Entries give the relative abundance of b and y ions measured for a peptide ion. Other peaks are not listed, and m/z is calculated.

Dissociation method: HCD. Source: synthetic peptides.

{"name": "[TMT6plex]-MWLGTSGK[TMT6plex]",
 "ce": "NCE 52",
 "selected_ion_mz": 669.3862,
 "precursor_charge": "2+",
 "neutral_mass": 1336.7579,
 "x": [361.211,376.276,433.297,520.329,547.290,621.377,660.374,678.398,717.396,791.482,818.443],
 "intensity": [100,12,11,12,24,2,6,8,3,3,1],
 "assignment": ["b1","y1","y2","y3","b2","y4","b3","y5","b4","y6","b5"]}

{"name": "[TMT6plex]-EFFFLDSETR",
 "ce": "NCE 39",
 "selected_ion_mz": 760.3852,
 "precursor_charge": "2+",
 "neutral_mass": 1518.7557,
 "x": [175.119,276.167,359.213,492.241,506.281,607.268,653.350,720.352,800.418,867.421,913.502,1014.489,1028.529,1115.561,1161.557,1244.604,1345.651],
 "intensity": [42,84,45,100,32,7,45,4,48,13,14,14,40,7,23,8,6],
 "assignment": ["y1","y2","b1","y4","b2","y5","b3","y6","b4","y7","b5","y8","b6","b7","y9","b8","b9"]}

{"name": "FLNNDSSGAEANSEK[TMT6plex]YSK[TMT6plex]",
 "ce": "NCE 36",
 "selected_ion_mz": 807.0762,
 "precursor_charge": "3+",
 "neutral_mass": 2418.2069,
 "x": [261.160,375.203,376.276,463.308,489.246,492.318,556.839,600.355,604.273,626.371,657.377,692.895,757.417,792.935,821.446,864.962,908.478,965.992,1023.013,1080.034,1112.672,1136.577,1199.704,1313.747,1384.784,1513.826],
 "intensity": [35,9,20,22,3,22,9,27,6,21,38,75,63,36,95,86,100,49,32,26,5,2,7,8,7,2],
 "assignment": ["b2","b3","y1","y2","b4","y4++","y5++","y6++","b5","y3","y7++","y8++","y9++","y10++","y11++","y12++","y13++","y14++","y15++","y16++","y5","y17++","y6","y7","y8","y9"]}

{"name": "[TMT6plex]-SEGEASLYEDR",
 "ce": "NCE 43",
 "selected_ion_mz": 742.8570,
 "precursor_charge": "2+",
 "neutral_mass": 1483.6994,
 "x": [175.119,290.146,317.202,419.188,446.245,503.266,582.252,632.309,695.336,703.346,782.368,790.378,853.405,903.462,1039.469,1066.525,1168.512,1310.595],
 "intensity": [100,39,16,4,12,7,4,22,2,15,2,23,6,6,5,1,1,2],
 "assignment": ["y1","y2","b1","y3","b2","b3","y4","b4","y5","b5","y6","b6","y7","b7","y9","b8","y10","b10"]}

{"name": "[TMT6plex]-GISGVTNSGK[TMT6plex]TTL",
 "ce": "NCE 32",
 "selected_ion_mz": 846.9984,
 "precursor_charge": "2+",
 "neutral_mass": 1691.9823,
 "x": [287.192,400.276,487.308,544.329,643.398,680.403,691.455,730.927,744.445,748.477,781.451,835.509,858.488,945.520,949.552,1002.542,1050.599,1149.668,1206.689,1293.721],
 "intensity": [10,59,52,38,68,100,15,91,31,28,83,36,37,20,40,17,77,17,47,32],
 "assignment": ["b1","b2","b3","b4","b5","b10++","y4","b11++","b6","y5","b12++","y6","b7","b8","y7","b9","y8","y9","y10","y11"]}

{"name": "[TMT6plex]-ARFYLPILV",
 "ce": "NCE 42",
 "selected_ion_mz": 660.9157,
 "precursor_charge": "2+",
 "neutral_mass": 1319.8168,
 "x": [231.170,301.207,384.224,440.766,457.308,489.292,545.834,602.376,604.377,767.440,880.524,977.577,1090.661],
 "intensity": [10,2,23,35,5,100,17,2,4,13,24,5,7],
 "assignment": ["y2","b1","b4++","b5++","b2","b6++","b7++","b8++","b3","b4","b5","b6","b7"]}

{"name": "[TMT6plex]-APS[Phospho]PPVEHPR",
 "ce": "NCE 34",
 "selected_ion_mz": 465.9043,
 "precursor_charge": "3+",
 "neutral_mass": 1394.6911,
 "x": [175.119,205.119,269.640,272.172,301.207,367.701,398.260,409.231,416.227,538.273,548.253,565.258,637.342,662.311,734.394,831.447],
 "intensity": [16,5,3,33,35,21,2,35,23,57,1,3,46,1,100,1],
 "assignment": ["y1","y3++","y4++","y2","b1","y6++","b2","y3","y7++","y4","y9++","b3","y5","b4","y6","y7"]}

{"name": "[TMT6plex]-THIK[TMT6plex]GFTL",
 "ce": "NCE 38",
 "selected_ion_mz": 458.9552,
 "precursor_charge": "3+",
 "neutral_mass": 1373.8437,
 "x": [132.102,233.150,234.642,291.184,331.218,468.277,469.813,498.324,571.858,581.361,622.382,794.497],
 "intensity": [10,15,25,5,24,100,22,27,8,5,1,4],
 "assignment": ["y1","y2","b2++","b3++","b1","b2","b4++","b5++","b6++","b3","b7++","y5"]}

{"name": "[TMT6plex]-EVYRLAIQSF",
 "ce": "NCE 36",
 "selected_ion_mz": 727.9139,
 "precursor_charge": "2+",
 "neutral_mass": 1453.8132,
 "x": [166.086,253.118,359.213,381.177,445.768,458.281,481.287,537.829,601.858,621.345,645.374,777.446,834.483,890.530,961.567,997.547,1074.651,1096.615,1202.709],
 "intensity": [55,23,47,12,8,50,42,30,100,30,42,7,10,8,23,30,25,67,12],
 "assignment": ["y1","y2","b1","y3","b5++","b2","b6++","b7++","b8++","b3","b9++","b4","y7","b5","b6","y8","b7","y9","b8"]}

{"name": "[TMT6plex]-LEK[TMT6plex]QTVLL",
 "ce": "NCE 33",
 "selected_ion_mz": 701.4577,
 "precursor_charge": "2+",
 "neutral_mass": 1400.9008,
 "x": [245.186,343.254,472.297,479.310,529.834,530.334,579.368,635.910,930.619,1058.661,1059.661],
 "intensity": [3,6,6,10,49,15,100,88,3,1,3],
 "assignment": ["y2","b1","b2","b4++","b5++","y7++","b6++","b7++","y6","b5","y7"]}

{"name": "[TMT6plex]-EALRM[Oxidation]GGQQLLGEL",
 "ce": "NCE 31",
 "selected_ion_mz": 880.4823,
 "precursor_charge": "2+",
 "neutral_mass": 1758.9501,
 "x": [132.102,261.145,318.166,359.213,430.250,431.250,480.760,543.334,544.334,544.790,608.819,609.319,665.361,665.861,699.435,721.903,750.414,800.451,814.935,1216.631,1329.715,1330.715,1401.752],
 "intensity": [6,5,8,26,12,11,3,14,9,8,58,20,94,42,9,100,36,3,85,6,9,6,6],
 "assignment": ["y1","y2","y3","b1","b2","y4","b7++","b3","y5","b8++","b9++","y11++","b10++","y12++","b4","b11++","b12++","y7","b13++","b9","b10","y12","y13"]}

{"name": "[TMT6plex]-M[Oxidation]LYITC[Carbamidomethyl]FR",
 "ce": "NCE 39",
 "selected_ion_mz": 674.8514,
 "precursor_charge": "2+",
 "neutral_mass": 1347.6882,
 "x": [175.119,322.187,377.206,482.218,490.290,583.266,653.353,696.350,766.437,859.413,867.485,972.497,1027.515],
 "intensity": [100,25,29,21,22,30,27,26,15,52,10,56,6],
 "assignment": ["y1","y2","b1","y3","b2","y4","b3","y5","b4","y6","b5","y7","b6"]}